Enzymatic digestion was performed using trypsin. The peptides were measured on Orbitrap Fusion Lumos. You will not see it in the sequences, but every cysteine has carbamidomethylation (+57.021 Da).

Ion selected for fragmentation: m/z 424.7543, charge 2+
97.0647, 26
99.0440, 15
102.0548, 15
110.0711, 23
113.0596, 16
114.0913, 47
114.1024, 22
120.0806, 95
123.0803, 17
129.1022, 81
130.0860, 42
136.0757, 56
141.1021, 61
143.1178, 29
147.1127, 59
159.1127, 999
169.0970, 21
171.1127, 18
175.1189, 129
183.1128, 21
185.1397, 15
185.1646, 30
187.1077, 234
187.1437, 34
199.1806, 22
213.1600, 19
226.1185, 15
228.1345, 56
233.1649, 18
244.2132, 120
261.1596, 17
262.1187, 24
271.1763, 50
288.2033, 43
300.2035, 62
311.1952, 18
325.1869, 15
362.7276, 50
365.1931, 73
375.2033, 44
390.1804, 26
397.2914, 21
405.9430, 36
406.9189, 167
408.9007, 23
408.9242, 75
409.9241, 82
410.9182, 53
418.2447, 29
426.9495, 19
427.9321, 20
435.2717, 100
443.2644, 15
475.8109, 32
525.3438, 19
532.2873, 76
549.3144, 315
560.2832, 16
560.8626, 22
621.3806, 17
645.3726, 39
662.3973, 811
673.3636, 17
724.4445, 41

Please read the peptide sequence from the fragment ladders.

Neutral precursor mass: 847.494 Da, from m/z 424.7543 at charge 2+.

y series, C-terminal end first, starting from the mass of water plus a proton (19.018):
y1 175.1189: +156.1011 = R
y2 288.2033: +113.0844 = L/I
y3 435.2717: +147.0684 = F
y4 549.3144: +114.0427 = N
y5 662.3973: +113.0829 = L/I
Step from the final y ion to the whole peptide (MH+): 186.10 = tentatively S + V, order unknown

Result: [gap 186.10]LNFLR, incomplete where a mass is shown. Any L could be I.

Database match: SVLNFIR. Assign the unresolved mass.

The gap of 186.10 is SV, calculated 186.100.
Calculated mass 847.492 Da; observed 847.494 Da.

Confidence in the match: confident, 99%
Fragment ions: y1 at 175.1189 | y2 at 288.2033 | y3 at 435.2717 | y4 at 549.3144 | y5 at 662.3973 | b2 at 187.1077 | y2-NH3 at 271.1763 | y3-NH3 at 418.2447 | y4-NH3 at 532.2873 | y5-NH3 at 645.3726 | b2-H2O at 169.0970 | a2 at 159.1127 | internal VL-CO at 185.1646 | internal VL at 213.1600 | internal LN at 228.1345 | internal FI-CO at 233.1649 | internal FI at 261.1596 | internal NF at 262.1187 | internal LNF at 375.2033 | Imm-F at 120.0806